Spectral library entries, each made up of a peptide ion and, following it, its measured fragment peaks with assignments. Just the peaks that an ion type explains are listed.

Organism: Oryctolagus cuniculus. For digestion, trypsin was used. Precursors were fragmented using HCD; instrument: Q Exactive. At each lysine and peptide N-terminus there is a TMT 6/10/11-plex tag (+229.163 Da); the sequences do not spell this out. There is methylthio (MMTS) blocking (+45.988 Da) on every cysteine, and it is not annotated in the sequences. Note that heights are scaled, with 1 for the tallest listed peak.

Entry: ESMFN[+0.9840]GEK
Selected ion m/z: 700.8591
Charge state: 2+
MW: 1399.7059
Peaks
230.170,1.00 "whole tag"
331.218,0.15 "a1"
359.211,0.34 "b1"
376.275,0.30 "y1"
446.244,0.31 "b2"
562.339,0.85 "y3"
577.284,0.29 "b3"
677.368,0.31 "y4"
696.355,0.08 "a4"
724.351,0.20 "b4"
824.434,0.08 "y5"
839.380,0.48 "b5"
955.470,0.09 "y6"
$$$$
Confidence: very high